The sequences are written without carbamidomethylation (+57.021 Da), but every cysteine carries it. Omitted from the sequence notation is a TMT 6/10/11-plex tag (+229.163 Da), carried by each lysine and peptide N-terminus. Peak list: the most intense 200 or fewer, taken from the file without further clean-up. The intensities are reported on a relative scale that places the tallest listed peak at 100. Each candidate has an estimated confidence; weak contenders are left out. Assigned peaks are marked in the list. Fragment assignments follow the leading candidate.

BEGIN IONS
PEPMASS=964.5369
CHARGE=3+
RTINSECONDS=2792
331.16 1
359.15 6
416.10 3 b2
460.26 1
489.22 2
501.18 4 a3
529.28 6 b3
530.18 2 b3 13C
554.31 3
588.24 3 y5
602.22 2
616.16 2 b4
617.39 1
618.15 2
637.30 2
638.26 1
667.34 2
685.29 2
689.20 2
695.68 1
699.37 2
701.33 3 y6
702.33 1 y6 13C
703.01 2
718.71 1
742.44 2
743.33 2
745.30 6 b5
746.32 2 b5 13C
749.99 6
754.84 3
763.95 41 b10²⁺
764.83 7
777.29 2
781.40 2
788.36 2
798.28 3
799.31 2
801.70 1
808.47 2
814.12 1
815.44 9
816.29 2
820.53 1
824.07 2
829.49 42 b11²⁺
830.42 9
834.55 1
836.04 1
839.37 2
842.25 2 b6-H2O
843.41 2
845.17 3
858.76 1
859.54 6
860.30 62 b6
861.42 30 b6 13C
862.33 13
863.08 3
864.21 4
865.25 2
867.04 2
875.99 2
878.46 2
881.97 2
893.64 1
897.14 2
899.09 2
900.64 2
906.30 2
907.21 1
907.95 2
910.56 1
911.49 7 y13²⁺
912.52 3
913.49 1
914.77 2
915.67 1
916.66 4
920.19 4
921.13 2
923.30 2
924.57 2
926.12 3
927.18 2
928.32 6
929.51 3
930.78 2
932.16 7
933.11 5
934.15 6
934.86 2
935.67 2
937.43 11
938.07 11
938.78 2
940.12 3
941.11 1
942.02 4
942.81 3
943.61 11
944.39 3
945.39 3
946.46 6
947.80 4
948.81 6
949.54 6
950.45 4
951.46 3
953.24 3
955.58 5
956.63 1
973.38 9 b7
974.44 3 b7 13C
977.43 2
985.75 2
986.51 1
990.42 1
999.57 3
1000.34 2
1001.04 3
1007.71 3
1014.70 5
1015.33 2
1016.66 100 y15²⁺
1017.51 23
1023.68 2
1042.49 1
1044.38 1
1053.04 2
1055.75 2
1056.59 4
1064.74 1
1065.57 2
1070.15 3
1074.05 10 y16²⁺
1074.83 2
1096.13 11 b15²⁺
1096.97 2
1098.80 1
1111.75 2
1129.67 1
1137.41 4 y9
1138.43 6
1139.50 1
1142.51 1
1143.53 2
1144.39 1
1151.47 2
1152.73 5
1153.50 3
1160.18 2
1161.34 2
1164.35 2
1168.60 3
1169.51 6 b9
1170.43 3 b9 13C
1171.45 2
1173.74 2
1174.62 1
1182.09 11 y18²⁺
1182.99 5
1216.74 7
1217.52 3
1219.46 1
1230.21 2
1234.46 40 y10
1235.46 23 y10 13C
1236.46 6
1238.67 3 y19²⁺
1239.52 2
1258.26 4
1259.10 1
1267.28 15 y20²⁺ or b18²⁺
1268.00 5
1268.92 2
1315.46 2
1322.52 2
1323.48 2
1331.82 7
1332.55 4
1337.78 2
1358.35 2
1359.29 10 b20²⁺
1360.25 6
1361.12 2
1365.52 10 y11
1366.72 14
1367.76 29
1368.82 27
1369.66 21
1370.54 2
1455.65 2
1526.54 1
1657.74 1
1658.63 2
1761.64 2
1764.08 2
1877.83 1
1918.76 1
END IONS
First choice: EGISEDLPVKMPCLYLQTLAR
P(correct): 99%
Other contenders: nothing close
Chemical formula: C123[13C]8H217N29[15N]2O37S2
Explained intensity: 45%
Bonds covered: 14 of 20
Measured neutral mass: 2890.589 Da
Order not shown by the fragments: E1-G2, C13-Y15, Q17-A20

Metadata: The biological source of the sample is Homo sapiens. Urea lysis, in-solution tryptic digestion, SepPAK cleanup, TMT10plex labelling, trimodal mixed-mode fractionation into 32 fractions; DDA multi-notch MS3 on Orbitrap Fusion Lumos, 1 h gradient per fraction. The sample: material: cultured cells (cell lysate); medium: RPMI with 10% FBS. The proteins had been digested by trypsin. The measurements used Orbitrap Fusion Lumos as the mass spectrometer and CID for fragmentation. Fragment tolerance: 0.5 m/z.